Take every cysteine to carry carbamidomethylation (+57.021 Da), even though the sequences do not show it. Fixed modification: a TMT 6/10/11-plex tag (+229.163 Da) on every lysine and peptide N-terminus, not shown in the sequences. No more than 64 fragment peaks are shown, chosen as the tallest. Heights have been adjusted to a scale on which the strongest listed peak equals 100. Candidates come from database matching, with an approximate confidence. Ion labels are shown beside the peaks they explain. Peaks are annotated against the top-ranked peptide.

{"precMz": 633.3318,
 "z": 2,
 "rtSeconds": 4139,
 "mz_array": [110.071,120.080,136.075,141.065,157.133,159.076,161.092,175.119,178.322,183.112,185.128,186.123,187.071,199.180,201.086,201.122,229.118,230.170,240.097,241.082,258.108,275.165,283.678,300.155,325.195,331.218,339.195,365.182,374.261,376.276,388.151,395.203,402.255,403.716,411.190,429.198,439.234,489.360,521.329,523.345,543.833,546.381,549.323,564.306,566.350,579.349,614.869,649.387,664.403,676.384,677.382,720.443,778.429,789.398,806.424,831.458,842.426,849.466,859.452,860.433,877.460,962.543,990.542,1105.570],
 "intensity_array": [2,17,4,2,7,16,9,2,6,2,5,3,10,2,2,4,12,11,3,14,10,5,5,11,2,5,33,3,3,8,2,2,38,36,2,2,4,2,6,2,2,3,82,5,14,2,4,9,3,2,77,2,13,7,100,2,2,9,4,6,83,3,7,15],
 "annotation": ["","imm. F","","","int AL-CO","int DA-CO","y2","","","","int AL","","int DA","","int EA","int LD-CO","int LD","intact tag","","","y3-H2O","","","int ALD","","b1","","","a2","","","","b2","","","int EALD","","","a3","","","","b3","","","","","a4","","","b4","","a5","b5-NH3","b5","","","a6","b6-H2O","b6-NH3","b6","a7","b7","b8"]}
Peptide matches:
#1 TAFQEALDAA | high, 99%
Mods: only the fixed ones; Theoretical neutral mass: 1264.6502 Da; Mass error: -0.9 ppm; Intensity explained: 76%; Organism: Homo sapiens; Measured neutral mass: 1264.649 Da

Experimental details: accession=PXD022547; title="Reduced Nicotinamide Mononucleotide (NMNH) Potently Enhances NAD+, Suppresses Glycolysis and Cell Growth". The origin of the sample is Homo sapiens. Recorded for this sample: material: cultured cells. Enzyme used for proteolysis: trypsin. For these measurements the instrument was Orbitrap Fusion Lumos and fragmentation was done by HCD.